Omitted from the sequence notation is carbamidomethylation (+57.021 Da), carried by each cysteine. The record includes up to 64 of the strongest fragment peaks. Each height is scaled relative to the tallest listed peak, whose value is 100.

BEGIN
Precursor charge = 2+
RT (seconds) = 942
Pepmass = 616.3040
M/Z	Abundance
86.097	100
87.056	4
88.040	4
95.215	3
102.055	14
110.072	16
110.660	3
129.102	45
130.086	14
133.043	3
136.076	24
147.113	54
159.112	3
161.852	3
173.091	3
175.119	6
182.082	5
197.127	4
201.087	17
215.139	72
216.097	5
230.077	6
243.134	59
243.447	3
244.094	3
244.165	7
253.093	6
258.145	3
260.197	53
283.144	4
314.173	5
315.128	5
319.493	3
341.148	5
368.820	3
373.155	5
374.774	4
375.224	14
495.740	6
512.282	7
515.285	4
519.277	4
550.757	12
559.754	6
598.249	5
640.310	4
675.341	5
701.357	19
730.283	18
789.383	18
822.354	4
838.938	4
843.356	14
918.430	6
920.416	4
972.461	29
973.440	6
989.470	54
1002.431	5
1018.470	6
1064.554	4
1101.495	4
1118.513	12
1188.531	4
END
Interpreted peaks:
86.097	immonium L/I
87.056	immonium N
88.040	immonium D
102.055	immonium E
110.072	immonium H
129.102	y1-H2O
130.086	y1-NH3
136.076	immonium Y
147.113	y1
173.091	int. EA-CO
201.087	int. EA
215.139	a2
216.097	int. EN-CO
243.134	b2
244.094	int. EN
253.093	int. HD
260.197	y2
314.173	b3
315.128	int. AEN
375.224	y3
512.282	y4
550.757	y9-H2O^2
559.754	y9^2
675.341	y5
789.383	y6
918.430	y7
989.470	y8
1101.495	y9-NH3
1118.513	y9
Hits:
1) LEAENYHDIK [99%]
Modified residues: none
Elemental formula: C54H82N14O19
Theoretical neutral mass: 1230.5881 Da
Error: +4.4 ppm
Protein: Spectrin beta chain, non-erythrocytic 1 (SPTBN1, Q01082)
Position in protein: 488-497
Taxon: Homo sapiens
Neutral mass: 1230.593 Da
Order not shown by the fragments: none

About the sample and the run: Sample species: Homo sapiens. Sample conditions: run type: fraction series; strain: Hep3B; material: cells; health: hepatocellular carcinoma; method: Q Exactive, data-dependent LC-MS/MS; fraction: fraction 17. Fragmentation used: HCD.